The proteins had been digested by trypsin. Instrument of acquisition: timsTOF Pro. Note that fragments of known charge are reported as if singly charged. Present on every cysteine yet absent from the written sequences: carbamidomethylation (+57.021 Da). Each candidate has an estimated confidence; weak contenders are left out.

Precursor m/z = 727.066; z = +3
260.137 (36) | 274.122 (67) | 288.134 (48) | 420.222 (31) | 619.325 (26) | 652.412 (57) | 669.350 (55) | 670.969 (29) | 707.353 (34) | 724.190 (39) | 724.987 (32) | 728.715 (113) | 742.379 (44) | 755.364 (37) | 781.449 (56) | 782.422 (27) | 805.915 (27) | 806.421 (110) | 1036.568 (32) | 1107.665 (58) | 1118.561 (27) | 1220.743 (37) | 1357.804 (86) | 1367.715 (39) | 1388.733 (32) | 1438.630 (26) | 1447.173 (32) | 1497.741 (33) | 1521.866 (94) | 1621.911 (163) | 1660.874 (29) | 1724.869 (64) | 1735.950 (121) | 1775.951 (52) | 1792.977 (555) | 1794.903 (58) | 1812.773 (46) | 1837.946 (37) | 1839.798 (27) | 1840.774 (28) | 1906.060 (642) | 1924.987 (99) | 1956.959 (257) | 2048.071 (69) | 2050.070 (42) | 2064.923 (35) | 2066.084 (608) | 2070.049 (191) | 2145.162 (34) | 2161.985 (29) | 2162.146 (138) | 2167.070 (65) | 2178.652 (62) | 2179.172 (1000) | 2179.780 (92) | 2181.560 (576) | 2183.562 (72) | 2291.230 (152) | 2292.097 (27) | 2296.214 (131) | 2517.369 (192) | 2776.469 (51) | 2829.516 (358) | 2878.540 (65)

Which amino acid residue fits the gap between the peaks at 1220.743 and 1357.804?
That is a gap of 137.061, so it matches histidine (H) (residue mass 137.059).

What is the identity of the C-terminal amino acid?
Arginine, i.e. R.

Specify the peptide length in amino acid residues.
Residues: 19.

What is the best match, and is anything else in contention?
ICLGNTYHLGLRPGPELIR
Match probability: 0.99

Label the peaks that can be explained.
781.45  y7
1107.67  y10
1220.74  y11
1357.80  y12
1621.91  y14
1735.95  y15
1792.98  y16
1906.06  y17
2066.08  y18
274.12  b2
1775.95  y16-17
2048.07  y18-18
2179.17  precursor

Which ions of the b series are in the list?
b2.